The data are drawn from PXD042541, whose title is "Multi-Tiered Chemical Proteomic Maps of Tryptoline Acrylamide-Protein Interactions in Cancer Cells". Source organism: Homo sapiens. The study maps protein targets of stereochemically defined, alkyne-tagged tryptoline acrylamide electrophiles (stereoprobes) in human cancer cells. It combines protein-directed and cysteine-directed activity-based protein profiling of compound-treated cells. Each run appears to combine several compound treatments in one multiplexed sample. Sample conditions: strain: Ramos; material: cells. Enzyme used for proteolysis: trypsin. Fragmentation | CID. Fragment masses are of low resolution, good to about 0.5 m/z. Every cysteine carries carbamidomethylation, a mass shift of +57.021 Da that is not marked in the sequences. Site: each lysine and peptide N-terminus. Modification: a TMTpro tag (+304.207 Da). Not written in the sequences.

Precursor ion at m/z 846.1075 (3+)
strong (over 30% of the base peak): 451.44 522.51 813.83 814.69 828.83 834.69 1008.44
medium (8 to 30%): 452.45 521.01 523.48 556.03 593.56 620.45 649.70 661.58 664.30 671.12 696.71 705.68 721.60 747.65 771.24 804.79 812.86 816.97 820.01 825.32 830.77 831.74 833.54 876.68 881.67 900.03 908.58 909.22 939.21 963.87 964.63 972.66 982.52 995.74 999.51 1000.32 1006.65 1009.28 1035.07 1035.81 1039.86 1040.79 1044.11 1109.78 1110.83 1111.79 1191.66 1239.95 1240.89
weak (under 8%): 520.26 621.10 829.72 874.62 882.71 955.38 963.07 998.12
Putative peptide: LMVVEYAESTNNCQAAK
Confidence in the match: confident
Alternatives: none
Modified residues: only the fixed ones; Molecular formula: C96[13C]14H180N24[15N]4O35S2; Calculated monoisotopic mass: 2535.2958 Da; Mass error: +1.9 ppm; Matched intensity: 43%; Cleavages seen: 12 of 16; Protein: Pogo transposable element with KRAB domain (POGK, Q9P215); Protein's organism: Homo sapiens; Measured neutral mass: 2535.301 Da; Residues whose order the peaks leave open: L1-V4, S9-T10
Identified fragments: [(451.44, "y1"), (452.45, "y1 M+1"), (522.51, "y2"), (523.48, "y2 M+1"), (593.56, "y3"), (620.45, "b8²⁺"), (649.70, "y9²⁺"), (721.60, "y4"), (747.65, "b4"), (828.83, "b12²⁺"), (876.68, "b5"), (881.67, "y5"), (882.71, "y5 M+1"), (908.58, "b13²⁺"), (972.66, "b14²⁺"), (995.74, "y6"), (1008.44, "b15²⁺"), (1039.86, "b6"), (1040.79, "b6 M+1"), (1109.78, "y7"), (1110.83, "b7"), (1111.79, "b7 M+1")]